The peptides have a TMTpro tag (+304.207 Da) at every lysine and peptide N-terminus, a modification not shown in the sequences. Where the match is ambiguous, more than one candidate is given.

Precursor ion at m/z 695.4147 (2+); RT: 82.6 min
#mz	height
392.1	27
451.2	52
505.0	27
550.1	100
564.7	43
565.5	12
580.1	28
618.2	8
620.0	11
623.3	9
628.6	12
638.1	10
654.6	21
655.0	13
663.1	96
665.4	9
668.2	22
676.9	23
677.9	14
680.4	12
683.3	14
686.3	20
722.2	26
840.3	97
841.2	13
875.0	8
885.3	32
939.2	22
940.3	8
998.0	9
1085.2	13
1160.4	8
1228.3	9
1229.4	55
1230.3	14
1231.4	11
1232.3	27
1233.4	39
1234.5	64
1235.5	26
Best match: SIYGDVK
Probability: 0.98
Alternative assignments: none found
PTMs: only the fixed ones; Formula: C51[13C]14H106N10[15N]4O18; Calculated monoisotopic mass: 1388.8161 Da; Mass error: -0.9 ppm; Bonds covered: 6 of 6; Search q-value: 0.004; Measured neutral mass: 1388.815 Da
Assigned peaks:
451.2,y1
550.1,y2
665.4,y3
722.2,y4
885.3,y5
392.1,b1
505.0,b2
668.2,b3
840.3,b5
939.2,b6
686.3,prec-H2O++
841.2,b5 isotope
940.3,b6 isotope

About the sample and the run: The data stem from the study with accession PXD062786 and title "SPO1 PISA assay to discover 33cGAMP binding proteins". This one is from Bacillus phage SPO1. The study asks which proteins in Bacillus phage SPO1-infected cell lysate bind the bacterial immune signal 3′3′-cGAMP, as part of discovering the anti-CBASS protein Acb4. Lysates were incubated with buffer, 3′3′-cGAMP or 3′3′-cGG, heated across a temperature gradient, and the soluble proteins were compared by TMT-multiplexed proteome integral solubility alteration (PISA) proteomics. Digest: trypsin. Which instrument and fragmentation? Orbitrap Eclipse and CID. The fragment scans are low resolution (about ±0.5 m/z).